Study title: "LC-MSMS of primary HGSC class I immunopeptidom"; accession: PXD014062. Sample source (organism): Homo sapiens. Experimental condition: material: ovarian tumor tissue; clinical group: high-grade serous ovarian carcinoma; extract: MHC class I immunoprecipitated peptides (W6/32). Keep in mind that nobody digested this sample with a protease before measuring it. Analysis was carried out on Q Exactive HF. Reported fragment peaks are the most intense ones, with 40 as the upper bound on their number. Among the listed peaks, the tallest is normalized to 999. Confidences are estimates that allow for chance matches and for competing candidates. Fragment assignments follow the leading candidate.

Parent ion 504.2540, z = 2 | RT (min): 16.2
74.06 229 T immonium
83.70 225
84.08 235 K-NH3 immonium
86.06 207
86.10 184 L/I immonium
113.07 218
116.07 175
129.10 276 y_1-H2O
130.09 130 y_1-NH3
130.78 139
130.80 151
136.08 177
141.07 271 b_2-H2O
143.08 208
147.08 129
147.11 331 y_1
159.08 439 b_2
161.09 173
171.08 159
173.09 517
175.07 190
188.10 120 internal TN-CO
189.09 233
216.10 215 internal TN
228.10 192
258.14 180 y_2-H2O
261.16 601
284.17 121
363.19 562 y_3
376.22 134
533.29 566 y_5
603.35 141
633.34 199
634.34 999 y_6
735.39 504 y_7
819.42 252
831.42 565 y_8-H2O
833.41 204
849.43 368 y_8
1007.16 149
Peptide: GTNTTGISEK
Match probability: 0.99
Next best: none
Theoretical neutral mass: 1006.4931 Da | Precursor mass error: +0.3 ppm